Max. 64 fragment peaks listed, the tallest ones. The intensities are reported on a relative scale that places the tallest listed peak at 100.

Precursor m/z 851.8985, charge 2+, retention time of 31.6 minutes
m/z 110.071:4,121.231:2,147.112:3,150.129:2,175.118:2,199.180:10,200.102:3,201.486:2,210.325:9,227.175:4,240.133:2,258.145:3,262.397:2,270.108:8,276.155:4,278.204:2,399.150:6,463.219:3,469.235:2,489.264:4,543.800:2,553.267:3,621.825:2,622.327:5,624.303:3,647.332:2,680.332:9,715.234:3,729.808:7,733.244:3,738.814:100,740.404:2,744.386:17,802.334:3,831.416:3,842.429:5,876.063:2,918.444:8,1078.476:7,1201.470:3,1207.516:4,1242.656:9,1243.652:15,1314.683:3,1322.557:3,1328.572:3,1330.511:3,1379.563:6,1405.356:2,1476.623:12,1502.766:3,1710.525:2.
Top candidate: LIPGDEC[Carbamidomethyl]SSPGTNVEK (0.99)
Modifications: carbamidomethylation on C7; Formula: C70H115N19O28S; Precursor mass error: -3.2 ppm; Explained intensity: 65%; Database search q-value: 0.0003; From protein: Sortilin-like (LOC116305888, A0A6P8J204); Residues: 719-734; Observed mass: 1701.782 Da; Residues whose order the peaks leave open: G11-T12
Peak identities:
- 147.112: y1+
- 199.180: a2+
- 227.175: b2+
- 258.145: y2-H2O+
- 270.108: internal-PGD
- 276.155: y2+
- 399.150: internal-PGDE
- 469.235: internal-PGTNV
- 489.264: y4+
- 647.332: y6+
- 729.808: y14-H2O++
- 738.814: y14++
- 744.386: y7+
- 831.416: y8+
- 918.444: y9+
- 1078.476: y10+
- 1207.516: y11+
- 1322.557: y12+
- 1328.572: b13+
- 1379.563: y13+
- 1476.623: y14+

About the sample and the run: The specimen is from Actinia fragacea. Sample details: material: nematocysts; extract: SDT buffer protein extract, trypsin digest. The protease used was trypsin. Acquired on Q Exactive HF.